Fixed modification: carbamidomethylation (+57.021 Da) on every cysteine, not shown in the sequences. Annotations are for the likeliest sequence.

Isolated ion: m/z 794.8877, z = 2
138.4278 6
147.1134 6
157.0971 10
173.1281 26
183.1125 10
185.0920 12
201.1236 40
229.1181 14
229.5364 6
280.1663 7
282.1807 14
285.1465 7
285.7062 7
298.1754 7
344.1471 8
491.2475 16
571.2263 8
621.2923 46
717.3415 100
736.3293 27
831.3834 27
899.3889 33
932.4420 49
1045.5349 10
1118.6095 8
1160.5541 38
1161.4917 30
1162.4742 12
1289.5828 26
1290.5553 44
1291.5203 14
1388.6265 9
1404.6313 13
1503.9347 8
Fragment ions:
* 717.34 = y7
* 932.44 = y9
* 201.12 = b2
* 1160.55 = y11
* 831.38 = y8
* 173.13 = a2
* 1289.58 = y12
* 491.25 = y5
* 282.18 = b3-H2O
* 229.12 = int. VE
* 183.11 = b2-H2O
* 1045.53 = y10
* 1388.63 = y13
* 344.15 = int. VED
* 147.11 = y1
Matches:
#1 VTVEDLTNPEGASEK	very strong
Modifications: none; Formula: C66H109N17O28; Precursor mass error: -1.2 ppm; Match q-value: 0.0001; Taxon: Trichoplusia ni

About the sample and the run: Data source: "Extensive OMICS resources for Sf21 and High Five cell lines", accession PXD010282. Species in the dataset: Spodoptera frugiperda and Trichoplusia ni. Sample conditions: strain: High Five; material: cells; extract: tryptic peptides, high pH reversed-phase prefractionated; method: MaxQuant Andromeda peak list, HCD FTMS. Enzyme: trypsin. Fragments with a clear isotope pattern were recalculated as singly charged ions.